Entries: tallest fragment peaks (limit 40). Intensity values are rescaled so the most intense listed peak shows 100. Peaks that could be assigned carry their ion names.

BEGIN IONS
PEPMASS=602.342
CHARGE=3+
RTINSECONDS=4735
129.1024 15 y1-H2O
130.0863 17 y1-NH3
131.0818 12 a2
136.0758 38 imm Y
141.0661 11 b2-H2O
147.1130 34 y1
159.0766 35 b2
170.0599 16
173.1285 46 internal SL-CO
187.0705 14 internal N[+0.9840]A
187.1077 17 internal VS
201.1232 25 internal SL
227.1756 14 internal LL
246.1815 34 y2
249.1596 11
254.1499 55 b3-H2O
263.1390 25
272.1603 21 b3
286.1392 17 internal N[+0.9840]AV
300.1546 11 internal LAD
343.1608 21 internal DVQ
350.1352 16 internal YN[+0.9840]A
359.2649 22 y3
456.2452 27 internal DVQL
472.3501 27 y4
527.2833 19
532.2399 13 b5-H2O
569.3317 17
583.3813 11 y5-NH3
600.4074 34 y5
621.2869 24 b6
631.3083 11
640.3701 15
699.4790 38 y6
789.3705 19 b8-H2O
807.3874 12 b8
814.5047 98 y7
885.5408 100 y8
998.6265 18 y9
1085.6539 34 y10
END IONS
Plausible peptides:
1) ASLYN[+0.9840]AVSLADVQLLVK, probability 95%
Formula: C82H137N19O26
Monoisotopic mass: 1803.9982 Da
Share of listed intensity explained: 89%
Backbone bonds with an ion: 13 of 16
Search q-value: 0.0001
Source protein: phosphoserine transaminase (PSYICH_LOCUS8318, A0A9P0G9T0)
Residues: 341-357
Species: Psylliodes chrysocephalus
Measured neutral mass: 1804.004 Da
Stretches of unproven order: A1-S2, Y4-A6

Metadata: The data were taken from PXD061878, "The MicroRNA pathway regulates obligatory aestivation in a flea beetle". Species: Psylliodes chrysocephalus. Recorded for this sample: material: whole body, adult females (pool of 4). Proteins were proteolysed with trypsin. The fragmentation method was HCD, and the measurements were made on Q Exactive.